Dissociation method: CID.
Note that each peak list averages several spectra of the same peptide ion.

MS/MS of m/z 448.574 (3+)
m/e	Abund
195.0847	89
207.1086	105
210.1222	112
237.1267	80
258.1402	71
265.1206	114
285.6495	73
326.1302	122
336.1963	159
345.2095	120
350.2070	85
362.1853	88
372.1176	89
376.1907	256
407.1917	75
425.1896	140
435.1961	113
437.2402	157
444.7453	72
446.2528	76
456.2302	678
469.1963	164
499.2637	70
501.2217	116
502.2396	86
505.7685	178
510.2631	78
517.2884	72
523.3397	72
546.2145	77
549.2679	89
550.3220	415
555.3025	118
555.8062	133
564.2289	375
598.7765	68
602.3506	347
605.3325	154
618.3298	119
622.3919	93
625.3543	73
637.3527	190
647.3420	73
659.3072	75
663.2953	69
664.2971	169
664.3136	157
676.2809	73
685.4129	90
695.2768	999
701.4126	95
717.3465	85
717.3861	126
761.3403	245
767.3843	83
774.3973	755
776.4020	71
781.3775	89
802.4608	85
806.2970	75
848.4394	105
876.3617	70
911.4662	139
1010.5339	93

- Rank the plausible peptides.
  1) AYVVHGDLLNSR, 99%

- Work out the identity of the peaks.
  y7 at 774.3973, y8^2 at 456.2302, y5 at 602.3506, y3 at 376.1907, y9^2 at 505.7685, internal-VVH at 336.1963, y8 at 911.4662, y10^2 isotope at 555.8062, y6 at 717.3861, y10^2 at 555.3025, a2 at 207.1086, y9 at 1010.5339, b5^2 at 285.6495, internal-YVVH at 499.2637

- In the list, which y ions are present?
  y3, y5, y6, y7, y8, y9 and y10.

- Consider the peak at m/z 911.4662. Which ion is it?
  You are looking at y8 at m/z 911.4662, which corresponds to the last 8 residues (HGDLLNSR), charge 1+.

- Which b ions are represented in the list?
  b5.